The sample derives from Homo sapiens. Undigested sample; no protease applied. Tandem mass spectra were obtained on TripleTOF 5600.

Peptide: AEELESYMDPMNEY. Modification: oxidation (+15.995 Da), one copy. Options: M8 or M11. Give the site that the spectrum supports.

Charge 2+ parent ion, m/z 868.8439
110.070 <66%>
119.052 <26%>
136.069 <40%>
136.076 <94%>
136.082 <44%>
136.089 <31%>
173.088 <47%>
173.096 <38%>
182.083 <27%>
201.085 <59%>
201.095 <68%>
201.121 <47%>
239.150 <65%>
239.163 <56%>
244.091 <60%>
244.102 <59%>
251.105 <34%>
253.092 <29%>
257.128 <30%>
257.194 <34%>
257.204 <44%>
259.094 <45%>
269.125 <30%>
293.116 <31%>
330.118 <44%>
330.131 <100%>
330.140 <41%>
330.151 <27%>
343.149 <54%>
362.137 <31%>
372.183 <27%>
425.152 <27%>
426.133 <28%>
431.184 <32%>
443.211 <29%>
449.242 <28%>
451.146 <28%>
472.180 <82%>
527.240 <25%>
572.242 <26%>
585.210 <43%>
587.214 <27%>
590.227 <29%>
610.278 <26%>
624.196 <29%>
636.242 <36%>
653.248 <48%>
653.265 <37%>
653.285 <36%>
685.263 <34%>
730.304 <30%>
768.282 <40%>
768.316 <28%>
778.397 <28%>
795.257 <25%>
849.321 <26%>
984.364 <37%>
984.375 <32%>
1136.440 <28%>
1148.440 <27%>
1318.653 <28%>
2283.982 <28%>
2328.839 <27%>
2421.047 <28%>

The assignment to M8 agrees with y5 at 653.265 and y6 at 768.282, while the assignment to M11 does not. The answer is M8, corresponding to AEELESYM[+15.9949]DPMNEY.

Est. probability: 0.98
Assigned peaks: y1 +Y 182.08; y3 +NE 425.15; y5 +PM 653.27; y6 +D 768.28; b2 +AE 201.09; b3 +E 330.13; b4 +L 443.21; b5 +E 572.24; y2-H2O 293.12; y5-NH3 636.24; a2 173.10; internal-YM[+15.9949]D 426.13; internal-PMNE 472.18; imm Y 136.08